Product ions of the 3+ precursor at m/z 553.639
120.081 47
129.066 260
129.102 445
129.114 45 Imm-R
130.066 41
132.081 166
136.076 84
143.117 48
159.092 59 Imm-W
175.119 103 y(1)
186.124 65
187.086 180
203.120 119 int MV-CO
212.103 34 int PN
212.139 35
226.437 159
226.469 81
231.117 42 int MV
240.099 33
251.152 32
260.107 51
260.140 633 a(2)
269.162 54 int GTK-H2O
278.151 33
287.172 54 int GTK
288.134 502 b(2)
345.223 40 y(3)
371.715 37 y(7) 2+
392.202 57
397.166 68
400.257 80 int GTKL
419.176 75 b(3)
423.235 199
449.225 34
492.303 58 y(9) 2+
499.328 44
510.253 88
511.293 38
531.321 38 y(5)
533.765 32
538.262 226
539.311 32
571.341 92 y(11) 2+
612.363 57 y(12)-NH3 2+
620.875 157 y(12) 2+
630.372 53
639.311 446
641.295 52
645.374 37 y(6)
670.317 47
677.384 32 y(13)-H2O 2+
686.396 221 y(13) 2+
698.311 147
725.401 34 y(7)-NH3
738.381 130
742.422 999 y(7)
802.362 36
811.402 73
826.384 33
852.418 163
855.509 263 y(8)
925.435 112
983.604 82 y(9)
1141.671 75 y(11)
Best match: TWMVGTKLPNSVLGR, probability 0.99
Mods: none
Elemental formula: C74H123N21O20S
Theoretical neutral mass: 1657.8974 Da
Backbone bonds with an ion: 10 of 14
Source protein: EH domain-containing protein 2 (EHD2, Q9NZN4)
Position in protein: 474-488
Taxon: Homo sapiens

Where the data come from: Source organism: Homo sapiens. The study develops injectable hydrogels from decellularized human placental extracellular matrix, with and without tannic acid crosslinking, for wound healing. Proteomics was used to characterise the protein content of the decellularized placental matrix; the runs form no compared groups. Recorded for this sample: material: decellularized placental extracellular matrix. Digestion was done with trypsin. Acquisition instrument: Orbitrap Exploris 480.